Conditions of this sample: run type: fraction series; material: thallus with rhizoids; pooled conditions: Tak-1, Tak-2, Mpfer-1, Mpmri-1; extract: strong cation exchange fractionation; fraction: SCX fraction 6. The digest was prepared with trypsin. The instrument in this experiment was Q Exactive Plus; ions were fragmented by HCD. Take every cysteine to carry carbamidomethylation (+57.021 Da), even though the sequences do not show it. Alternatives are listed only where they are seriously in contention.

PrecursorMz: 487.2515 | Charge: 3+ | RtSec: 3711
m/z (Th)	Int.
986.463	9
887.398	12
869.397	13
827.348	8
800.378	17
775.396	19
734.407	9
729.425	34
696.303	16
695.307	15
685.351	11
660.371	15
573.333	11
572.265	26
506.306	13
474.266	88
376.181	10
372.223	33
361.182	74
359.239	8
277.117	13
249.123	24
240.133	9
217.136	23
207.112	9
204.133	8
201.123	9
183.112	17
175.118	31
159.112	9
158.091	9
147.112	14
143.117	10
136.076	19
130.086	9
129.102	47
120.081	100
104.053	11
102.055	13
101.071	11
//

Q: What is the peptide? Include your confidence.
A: KAQDEIDSVLGER [secure]

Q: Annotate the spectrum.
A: 101.071 (immonium Q), 102.055 (immonium E), 158.091 (y1-NH3), 175.118 (y1), 183.112 (b2-NH3), 361.182 (y3), 474.266 (y4), 572.265 (b5), 573.333 (y5), 660.371 (y6), 685.351 (b6), 775.396 (y7), 800.378 (b7), 869.397 (b8-H2O), 887.398 (b8), 986.463 (b9)

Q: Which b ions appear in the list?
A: b5, b6, b7, b8 and b9.

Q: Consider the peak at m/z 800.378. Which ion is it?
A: mz=800.378; ion=b7; description=the first 7 residues (KAQDEID), charge 1+

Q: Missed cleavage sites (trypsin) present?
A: Missed after K1; count 1.